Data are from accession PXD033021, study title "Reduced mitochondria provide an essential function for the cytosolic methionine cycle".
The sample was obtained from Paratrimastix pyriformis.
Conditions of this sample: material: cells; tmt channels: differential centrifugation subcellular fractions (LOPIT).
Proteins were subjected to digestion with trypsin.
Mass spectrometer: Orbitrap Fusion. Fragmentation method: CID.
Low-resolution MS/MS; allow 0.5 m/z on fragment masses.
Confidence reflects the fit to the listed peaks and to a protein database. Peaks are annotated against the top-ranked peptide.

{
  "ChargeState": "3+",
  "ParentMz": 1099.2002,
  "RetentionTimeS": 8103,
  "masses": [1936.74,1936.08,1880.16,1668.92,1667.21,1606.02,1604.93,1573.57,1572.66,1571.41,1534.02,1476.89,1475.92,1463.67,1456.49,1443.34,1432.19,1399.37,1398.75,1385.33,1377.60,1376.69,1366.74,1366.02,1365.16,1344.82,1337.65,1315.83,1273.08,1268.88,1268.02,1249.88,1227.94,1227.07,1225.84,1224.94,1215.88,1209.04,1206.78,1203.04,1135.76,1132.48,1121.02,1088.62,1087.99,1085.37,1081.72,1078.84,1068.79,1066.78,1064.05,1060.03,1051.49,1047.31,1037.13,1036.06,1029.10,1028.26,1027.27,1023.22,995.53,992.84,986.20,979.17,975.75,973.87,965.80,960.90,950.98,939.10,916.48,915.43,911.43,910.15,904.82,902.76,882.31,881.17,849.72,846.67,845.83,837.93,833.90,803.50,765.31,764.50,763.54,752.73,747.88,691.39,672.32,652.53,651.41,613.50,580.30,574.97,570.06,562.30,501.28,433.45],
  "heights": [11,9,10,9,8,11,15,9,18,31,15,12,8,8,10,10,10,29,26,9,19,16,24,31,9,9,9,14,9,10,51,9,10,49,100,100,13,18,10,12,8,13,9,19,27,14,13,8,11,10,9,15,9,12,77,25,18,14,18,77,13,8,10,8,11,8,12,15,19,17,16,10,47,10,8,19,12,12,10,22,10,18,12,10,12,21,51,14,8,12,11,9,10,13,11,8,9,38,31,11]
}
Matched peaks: 433.45 = y2 +GK(tmt), 580.30 = y3 +F, 651.41 = y4 +A, 752.73 = y5 +T, 1224.94 = y9, 1534.02 = y12 +DGH, 846.67 = y14 2+ +GT, 911.43 = y15 2+ +E, 960.90 = y16 2+ +V, 1203.04 = y20 2+, 501.28 = b3 +(tmt)-VGD, 763.54 = b5 +FN(deam), 1376.69 = b10, 1604.93 = b12 +VE, 1085.37 = b18 2+, 1432.19 = b24 2+, 562.30 = y3-H2O, 1206.78 = y9-H2O, 1344.82 = y10-NH3, 764.50 = b5 M+1, 1606.02 = b12 M+1
Candidate sequences: {"(tmt)-VGDFN(deam)EASYYVEGTDGHPVFETAFGK(tmt)": "85%"}
Modifications: a TMT 6/10/11-plex tag on the N-terminus, deamidation on N5 and a TMT 6/10/11-plex tag on K26
Chemical formula: C145[13C]8H217N31[15N]2O48
Calculated monoisotopic mass: 3294.5763 Da
Precursor mass error: +0.8 ppm
Bond coverage: 13 of 25
Organism: Paratrimastix pyriformis
Order not shown by the fragments: V1-D3, F4-N5, A7-Y10, G13-T14, D15-H17, V19-E21, G25-K26